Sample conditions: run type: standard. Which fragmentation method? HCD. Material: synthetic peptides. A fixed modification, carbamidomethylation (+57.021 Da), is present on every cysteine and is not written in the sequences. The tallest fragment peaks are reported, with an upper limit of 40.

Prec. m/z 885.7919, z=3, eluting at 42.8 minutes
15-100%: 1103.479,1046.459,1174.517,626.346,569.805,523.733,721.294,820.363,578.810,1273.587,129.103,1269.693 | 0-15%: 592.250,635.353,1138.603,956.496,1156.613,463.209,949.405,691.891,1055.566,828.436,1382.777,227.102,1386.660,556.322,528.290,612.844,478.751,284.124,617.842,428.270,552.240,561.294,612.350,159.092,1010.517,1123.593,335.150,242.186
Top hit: KLWQSGQQVTLLVAGPEVEEQCR (prob. 99%)
Calculated mass: 2654.3486 Da; Explained intensity: 92%; Observed mass: 2654.354 Da; Order taken from the database: K1-L2, S5-Q7, C22-R23
Annotation: 159.092 [W immonium] | 227.102 [int PE] | 242.186 [b2] | 284.124 [int GPE] | 335.150 [y2] | 428.270 [b3] | 463.209 [y3] | 478.751 [b8^2+] | 523.733 [y8^2+] | 528.290 [b9^2+] | 552.240 [y9^2+] | 556.322 [b4] | 569.805 [b10-H2O^2+] | 578.810 [b10^2+] | 592.250 [y4] | 626.346 [b11-H2O^2+] | 635.353 [b11^2+] | 691.891 [b12^2+] | 721.294 [y5] | 820.363 [y6] | 828.436 [b7] | 949.405 [y7] | 956.496 [b8] | 1046.459 [y8] | 1055.566 [b9] | 1103.479 [y9] | 1138.603 [b10-H2O] | 1156.613 [b10] | 1174.517 [y10] | 1269.693 [b11] | 1273.587 [y11] | 1382.777 [b12] | 1386.660 [y12]